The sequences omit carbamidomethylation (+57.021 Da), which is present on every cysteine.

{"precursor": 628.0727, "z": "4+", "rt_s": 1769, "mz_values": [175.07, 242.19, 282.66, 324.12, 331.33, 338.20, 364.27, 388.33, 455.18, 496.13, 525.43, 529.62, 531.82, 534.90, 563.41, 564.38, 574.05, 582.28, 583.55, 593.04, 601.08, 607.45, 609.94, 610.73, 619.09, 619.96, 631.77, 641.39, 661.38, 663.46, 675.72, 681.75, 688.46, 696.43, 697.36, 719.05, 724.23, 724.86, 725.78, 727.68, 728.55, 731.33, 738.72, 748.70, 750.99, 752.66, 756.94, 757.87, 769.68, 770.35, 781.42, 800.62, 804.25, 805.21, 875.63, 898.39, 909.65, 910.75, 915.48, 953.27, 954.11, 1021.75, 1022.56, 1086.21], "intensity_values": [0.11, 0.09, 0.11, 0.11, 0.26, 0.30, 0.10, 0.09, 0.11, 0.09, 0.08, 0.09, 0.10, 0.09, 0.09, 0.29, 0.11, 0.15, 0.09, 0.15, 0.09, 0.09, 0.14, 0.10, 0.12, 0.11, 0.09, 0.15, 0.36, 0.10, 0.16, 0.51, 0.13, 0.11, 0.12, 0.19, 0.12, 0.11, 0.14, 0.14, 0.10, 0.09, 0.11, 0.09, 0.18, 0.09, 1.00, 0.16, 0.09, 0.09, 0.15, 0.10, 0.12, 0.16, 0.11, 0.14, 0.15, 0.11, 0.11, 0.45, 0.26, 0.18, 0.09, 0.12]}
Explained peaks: 175.07 (y1+ +R), 338.20 (y2+ +Y), 564.38 (y4+ +PE), 661.38 (y5+ +P), 331.33 (y5++), 875.63 (y7+ +TI), 909.65 (y15++), 953.27 (y16++ +S), 1021.75 (y17++ +H), 1086.21 (y18++ +E), 756.94 (y19+++ +P), 242.19 (b2+ +IK), 531.82 (b9++), 681.75 (y17+++ or b18+++)
Plausible peptides: {"IKPEHSEKLGERDDTIPPEYR": "very high, 99%"}
Modifications: none; Theoretical neutral mass: 2508.2609 Da; Explained intensity: 41%; Bonds covered: 11 of 20; Protein: Calpastatin (Cast, P51125); Residues: 677-697; Observed mass: 2508.262 Da; Residues whose order the peaks leave open: I1-K2, E7-L9, G10-D14, T15-I16, P18-E19

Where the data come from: Sample species: Mus musculus. The digestion used trypsin. Fragment masses are of low resolution, good to about 0.5 m/z.